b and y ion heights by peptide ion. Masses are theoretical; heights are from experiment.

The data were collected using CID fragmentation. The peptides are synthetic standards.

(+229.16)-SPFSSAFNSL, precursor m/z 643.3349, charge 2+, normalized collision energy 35
```text
[219.134, 12] <y_2>
[317.202, 19] <b_1>
[333.177, 25] <y_3>
[480.245, 31] <y_4>
[551.282, 19] <y_5>
[561.323, 38] <b_3>
[648.355, 12] <b_4>
[725.346, 19] <y_7>
[735.387, 25] <b_5>
[806.425, 100] <b_6>
[953.493, 81] <b_7>
[969.468, 19] <y_9>
[1067.536, 44] <b_8>
```

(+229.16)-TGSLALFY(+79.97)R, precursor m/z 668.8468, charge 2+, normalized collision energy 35
```text
[331.218, 5] <b_1>
[388.239, 5] <b_2>
[418.149, 5] <y_2>
[475.271, 9] <b_3>
[503.742, 2] <y_8++>
[565.217, 9] <y_3>
[588.355, 14] <b_4>
[659.393, 100] <b_5>
[678.301, 10] <y_4>
[749.338, 17] <y_5>
[772.477, 27] <b_6>
[862.422, 8] <y_6>
[919.545, 18] <b_7>
[949.454, 6] <y_7>
[1006.476, 16] <y_8>
[1162.575, 11] <b_8>
```

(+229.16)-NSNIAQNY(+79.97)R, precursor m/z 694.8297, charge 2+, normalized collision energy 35
```text
[330.629, 1] <y_4++>
[344.213, 36] <b_1>
[418.149, 14] <y_2>
[431.245, 19] <b_2>
[479.711, 2] <y_7++>
[523.227, 1] <y_8++>
[532.192, 27] <y_3>
[545.288, 65] <b_3>
[658.372, 94] <b_4>
[660.250, 8] <y_4>
[729.409, 74] <b_5>
[731.287, 100] <y_5>
[844.371, 31] <y_6>
[857.468, 55] <b_6>
[958.414, 26] <y_7>
[971.511, 31] <b_7>
[1045.446, 48] <y_8>
[1214.540, 31] <b_8>
```

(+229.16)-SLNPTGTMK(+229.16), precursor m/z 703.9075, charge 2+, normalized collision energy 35
```text
[317.202, 20] <b_1>
[376.276, 18] <y_1>
[430.286, 24] <b_2>
[432.247, 3] <y_6++>
[489.268, 2] <y_7++>
[507.316, 11] <y_2>
[544.329, 78] <b_3>
[545.810, 3] <y_8++>
[608.364, 7] <y_3>
[641.382, 6] <b_4>
[665.385, 22] <y_4>
[742.430, 7] <b_5>
[766.433, 10] <y_5>
[799.451, 5] <b_6>
[863.486, 100] <y_6>
[900.499, 8] <b_7>
[977.529, 29] <y_7>
[1031.539, 8] <b_8>
[1090.613, 12] <y_8>
```

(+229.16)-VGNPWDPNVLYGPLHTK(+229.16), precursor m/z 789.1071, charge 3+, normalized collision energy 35
```text
[329.239, 2] <b_1>
[376.276, 12] <y_1>
[386.260, 3] <b_2>
[477.323, 24] <y_2>
[500.303, 17] <b_3>
[522.806, 13] <y_7++>
[579.348, 7] <y_8++>
[597.356, 5] <b_4>
[614.382, 21] <y_3>
[628.882, 4] <y_9++>
[685.903, 7] <y_10++>
[727.466, 5] <y_4>
[734.430, 69] <y_11++>
[824.519, 29] <y_5>
[881.541, 40] <y_6>
[898.462, 100] <b_6>
[933.509, 11] <y_14++>
[944.999, 11] <b_15++>
[990.531, 1] <y_15++>
[995.515, 6] <b_7>
[1019.041, 6] <y_16++>
[1044.604, 26] <y_7>
[1109.558, 8] <b_8>
[1157.688, 9] <y_8>
[1208.626, 9] <b_9>
[1256.756, 1] <y_9>
[1321.710, 10] <b_10>
[1467.852, 2] <y_11>
[1484.774, 8] <b_11>
[1541.795, 7] <b_12>
[1751.932, 2] <b_14>
```

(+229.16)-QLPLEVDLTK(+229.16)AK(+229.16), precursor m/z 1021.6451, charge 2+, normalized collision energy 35
```text
[358.229, 35] <b_1>
[376.276, 12] <y_1>
[447.313, 9] <y_2>
[471.313, 48] <b_2>
[567.368, 2] <y_6++>
[568.366, 6] <b_3>
[616.903, 4] <y_7++>
[681.450, 9] <b_4>
[737.966, 1] <y_9++>
[786.492, 31] <y_10++>
[798.492, 7] <b_10++>
[804.571, 15] <y_3>
[810.492, 28] <b_5>
[834.011, 14] <b_11++>
[843.034, 26] <y_11++>
[905.618, 14] <y_4>
[909.561, 12] <b_6>
[1024.588, 4] <b_7>
[1133.729, 20] <y_6>
[1137.672, 6] <b_8>
[1232.798, 22] <y_7>
[1238.719, 4] <b_9>
[1361.840, 13] <y_8>
[1474.925, 4] <y_9>
[1571.977, 100] <y_10>
[1595.977, 4] <b_10>
[1667.014, 8] <b_11>
[1685.061, 19] <y_11>
```

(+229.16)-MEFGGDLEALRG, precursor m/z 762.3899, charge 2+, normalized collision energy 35
```text
[345.224, 1] <y_3>
[361.211, 12] <b_1>
[416.262, 22] <y_4>
[490.253, 35] <b_2>
[545.304, 4] <y_5>
[582.288, 3] <y_11++>
[637.322, 12] <b_3>
[658.388, 95] <y_6>
[694.343, 6] <b_4>
[724.874, 45] <b_11++>
[751.365, 3] <b_5>
[773.415, 2] <y_7>
[830.437, 3] <y_8>
[866.392, 100] <b_6>
[887.458, 13] <y_9>
[979.476, 11] <b_7>
[1034.526, 31] <y_10>
[1108.518, 30] <b_8>
[1163.569, 18] <y_11>
[1179.555, 12] <b_9>
[1292.639, 5] <b_10>
```

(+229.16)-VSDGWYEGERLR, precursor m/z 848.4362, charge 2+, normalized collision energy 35
```text
[288.203, 3] <y_2>
[329.239, 7] <b_1>
[416.271, 5] <b_2>
[444.304, 8] <y_3>
[531.298, 100] <b_3>
[583.291, 28] <y_9++>
[588.319, 4] <b_4>
[630.368, 15] <y_5>
[684.321, 2] <y_11++>
[704.838, 8] <b_10++>
[759.411, 3] <y_6>
[761.380, 16] <b_11++>
[774.398, 7] <b_5>
[922.474, 2] <y_7>
[937.462, 5] <b_6>
[1066.504, 19] <b_7>
[1108.553, 2] <y_8>
[1123.526, 3] <b_8>
[1165.575, 76] <y_9>
[1252.568, 9] <b_9>
[1280.602, 1] <y_10>
[1367.634, 2] <y_11>
[1408.669, 2] <b_10>
[1521.754, 5] <b_11>
```

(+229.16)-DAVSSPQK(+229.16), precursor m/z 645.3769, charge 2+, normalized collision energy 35
```text
[345.197, 31] <b_1>
[376.276, 40] <y_1>
[388.229, 12] <y_5++>
[416.234, 37] <b_2>
[473.282, 7] <y_7++>
[504.334, 9] <y_2>
[515.303, 55] <b_3>
[601.387, 100] <y_3>
[602.335, 69] <b_4>
[688.419, 30] <y_4>
[689.367, 38] <b_5>
[775.451, 67] <y_5>
[786.419, 1] <b_6>
[874.520, 19] <y_6>
[914.478, 11] <b_7>
[945.557, 25] <y_7>
```

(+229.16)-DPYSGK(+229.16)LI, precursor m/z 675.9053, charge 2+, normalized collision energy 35
```text
[345.197, 71] <b_1>
[442.250, 1] <b_2>
[503.810, 2] <y_7++>
[553.816, 34] <b_6++>
[602.444, 3] <y_3>
[605.313, 5] <b_3>
[610.358, 25] <b_7++>
[659.465, 9] <y_4>
[692.345, 3] <b_4>
[746.497, 12] <y_5>
[749.367, 2] <b_5>
[909.561, 4] <y_6>
[1006.613, 100] <y_7>
```

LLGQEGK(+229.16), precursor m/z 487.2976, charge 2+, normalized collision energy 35
```text
[227.175, 21] <b_2>
[284.197, 4] <b_3>
[345.703, 8] <y_4++>
[374.214, 29] <y_5++>
[376.276, 21] <y_1>
[412.255, 19] <b_4>
[430.756, 21] <y_6++>
[433.297, 100] <y_2>
[541.298, 29] <b_5>
[562.340, 90] <y_3>
[598.320, 7] <b_6>
[690.398, 4] <y_4>
[747.420, 67] <y_5>
```